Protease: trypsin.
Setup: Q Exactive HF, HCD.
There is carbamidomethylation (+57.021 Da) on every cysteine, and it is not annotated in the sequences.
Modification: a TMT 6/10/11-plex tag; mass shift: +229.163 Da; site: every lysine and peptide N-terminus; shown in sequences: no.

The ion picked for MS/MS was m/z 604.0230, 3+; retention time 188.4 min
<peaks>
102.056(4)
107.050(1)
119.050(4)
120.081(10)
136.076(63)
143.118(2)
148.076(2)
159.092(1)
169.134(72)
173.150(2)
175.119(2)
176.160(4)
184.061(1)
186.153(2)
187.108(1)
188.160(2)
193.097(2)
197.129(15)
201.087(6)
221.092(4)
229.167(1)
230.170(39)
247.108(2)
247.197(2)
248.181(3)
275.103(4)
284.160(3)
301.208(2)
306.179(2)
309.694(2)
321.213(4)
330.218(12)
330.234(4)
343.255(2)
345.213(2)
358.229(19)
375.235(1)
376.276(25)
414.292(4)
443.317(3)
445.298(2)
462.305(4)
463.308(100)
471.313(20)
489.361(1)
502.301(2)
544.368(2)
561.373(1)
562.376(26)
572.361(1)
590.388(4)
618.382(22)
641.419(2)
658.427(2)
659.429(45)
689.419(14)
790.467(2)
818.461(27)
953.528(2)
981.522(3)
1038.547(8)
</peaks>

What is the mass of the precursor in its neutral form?
1809.047 Da, i.e. (m/z − 1.00728) × 3.

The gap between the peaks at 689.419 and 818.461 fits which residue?
Observed difference: 129.042. Matching residue: glutamate (E). Residue mass: 129.043.

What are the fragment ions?
ion	m/z
y1	376.276
y2	463.308
y3	562.376
y4	659.429
y4^2	330.218
b1	358.229
b2	471.313
b3	618.382
b4	689.419
b5	818.461
b6	981.522
b7	1038.547
y2-18	445.298
y3-18	544.368
y4-18	641.419
y4-18^2	321.213
a1	330.234
a2	443.317
a3	590.388
a5	790.467
a6	953.528
int PV-28	169.134
int VS	187.108
int YG-28	193.097
int PV	197.129
int AE	201.087
int YG	221.092
int PVS	284.160
E immonium	102.056
F immonium	120.081
Y immonium	136.076
whole tag	230.170

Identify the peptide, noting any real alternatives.
QLFAEYGLPVSK
Estimated confidence: 99%

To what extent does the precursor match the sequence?
The error is +1.6 ppm, given a calculated m/z of 604.0220.

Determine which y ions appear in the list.
y1, y2, y3 and y4.

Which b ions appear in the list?
b1, b2, b3, b4, b5, b6 and b7.

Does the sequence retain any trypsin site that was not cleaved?
None present.